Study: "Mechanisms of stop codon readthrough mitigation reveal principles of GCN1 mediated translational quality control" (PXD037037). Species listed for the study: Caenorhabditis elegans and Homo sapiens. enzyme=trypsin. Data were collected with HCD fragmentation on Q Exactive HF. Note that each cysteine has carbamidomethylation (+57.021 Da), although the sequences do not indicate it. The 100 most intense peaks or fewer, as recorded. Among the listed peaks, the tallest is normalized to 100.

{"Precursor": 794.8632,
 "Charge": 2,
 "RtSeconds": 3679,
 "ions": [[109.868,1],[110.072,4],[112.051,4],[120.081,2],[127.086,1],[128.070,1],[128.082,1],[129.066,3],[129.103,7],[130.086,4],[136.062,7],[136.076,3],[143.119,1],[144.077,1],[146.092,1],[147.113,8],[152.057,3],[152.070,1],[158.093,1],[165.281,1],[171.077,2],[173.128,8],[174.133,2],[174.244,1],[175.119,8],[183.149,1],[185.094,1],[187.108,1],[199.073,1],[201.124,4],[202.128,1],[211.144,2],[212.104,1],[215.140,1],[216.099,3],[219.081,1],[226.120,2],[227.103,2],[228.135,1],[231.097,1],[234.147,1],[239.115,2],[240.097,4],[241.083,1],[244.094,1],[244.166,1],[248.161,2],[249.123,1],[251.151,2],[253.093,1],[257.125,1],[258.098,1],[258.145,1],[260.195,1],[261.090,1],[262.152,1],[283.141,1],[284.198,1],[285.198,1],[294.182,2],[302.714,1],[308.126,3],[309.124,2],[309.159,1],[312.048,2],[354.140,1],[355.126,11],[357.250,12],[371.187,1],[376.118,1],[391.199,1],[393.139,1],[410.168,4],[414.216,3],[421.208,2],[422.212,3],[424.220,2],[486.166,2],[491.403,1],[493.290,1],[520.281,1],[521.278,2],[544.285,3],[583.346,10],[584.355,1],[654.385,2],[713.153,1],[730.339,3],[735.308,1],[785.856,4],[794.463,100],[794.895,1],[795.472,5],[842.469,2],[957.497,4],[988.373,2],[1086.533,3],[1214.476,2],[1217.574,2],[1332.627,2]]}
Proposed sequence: QQDMEDSTAPEPLK (prob. 99%)
Modifications: none | Elemental formula: C65H105N17O27S | Theoretical neutral mass: 1587.7087 Da | Cleavages seen: 10 of 13 | Taxon: Caenorhabditis elegans | Observed mass: 1587.712 Da
Explained peaks: 129.103 is y1-H2O; 130.086 is y1-NH3; 147.113 is y1; 239.115 is b2-H2O; 240.097 is b2-NH3; 257.125 is b2; 260.195 is y2; 354.140 is b3-H2O; 355.126 is b3-NH3; 357.250 is y3; 376.118 is int DME; 486.166 is b4-NH3; 583.346 is y5; 584.355 is y5 iso1; 654.385 is y6; 785.856 is parent-H2O²⁺; 842.469 is y8; 957.497 is y9; 988.373 is b9-H2O; 1086.533 is y10; 1214.476 is b11-H2O; 1217.574 is y11